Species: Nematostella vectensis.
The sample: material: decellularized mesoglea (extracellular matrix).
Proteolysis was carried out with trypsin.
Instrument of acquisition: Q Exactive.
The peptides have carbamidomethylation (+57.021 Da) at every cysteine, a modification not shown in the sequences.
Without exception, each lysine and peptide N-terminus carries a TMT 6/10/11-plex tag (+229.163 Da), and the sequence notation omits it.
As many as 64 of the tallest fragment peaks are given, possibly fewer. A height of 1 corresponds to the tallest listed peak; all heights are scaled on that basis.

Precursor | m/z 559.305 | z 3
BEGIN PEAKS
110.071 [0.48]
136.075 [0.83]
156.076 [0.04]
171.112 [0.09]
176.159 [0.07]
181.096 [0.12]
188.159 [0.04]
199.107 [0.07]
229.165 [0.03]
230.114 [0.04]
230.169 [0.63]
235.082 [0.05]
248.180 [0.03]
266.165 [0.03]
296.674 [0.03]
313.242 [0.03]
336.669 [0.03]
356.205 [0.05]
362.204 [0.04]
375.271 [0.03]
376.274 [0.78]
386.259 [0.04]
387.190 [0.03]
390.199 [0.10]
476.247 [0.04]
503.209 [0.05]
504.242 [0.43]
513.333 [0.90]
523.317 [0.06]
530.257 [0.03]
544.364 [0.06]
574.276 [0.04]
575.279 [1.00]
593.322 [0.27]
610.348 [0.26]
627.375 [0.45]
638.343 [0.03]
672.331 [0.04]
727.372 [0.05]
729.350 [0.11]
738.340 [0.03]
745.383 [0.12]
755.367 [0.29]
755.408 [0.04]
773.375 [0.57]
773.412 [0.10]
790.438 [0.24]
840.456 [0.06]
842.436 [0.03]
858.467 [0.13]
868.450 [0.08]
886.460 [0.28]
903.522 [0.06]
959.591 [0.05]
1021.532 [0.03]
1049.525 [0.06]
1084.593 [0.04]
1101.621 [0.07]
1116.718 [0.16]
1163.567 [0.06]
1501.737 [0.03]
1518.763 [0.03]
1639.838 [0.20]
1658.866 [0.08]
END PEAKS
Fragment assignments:
376.274	y1 +K
513.333	y2 +H
627.375	y3 +N
790.438	y4 +Y
903.522	y5 +L
1101.621	y7 +PT
390.199	b1 +C
504.242	b2 +N
575.279	b3 +A
672.331	b4 +P
773.375	b5 +T
886.460	b6 +L
1049.525	b7 +Y
1163.567	b8 +N
610.348	y3-NH3
773.412	y4-NH3
1084.593	y7-NH3
755.367	b5-H2O
868.450	b6-H2O
362.204	a1
476.247	a2
745.383	a5
858.467	a6
1021.532	a7
171.112	int(PT-CO)
181.096	int(PT-H2O)
199.107	int(PT)
110.071	immonium H
136.075	immonium Y
230.169	whole tag
Sequence: CNAPTLYNHK (99%)
Elemental formula: C68[13C]8H120N18[15N]2O20S | Monoisotopic mass: 1674.8918 Da | Matched intensity: 81% | Backbone bonds with an ion: 9 of 9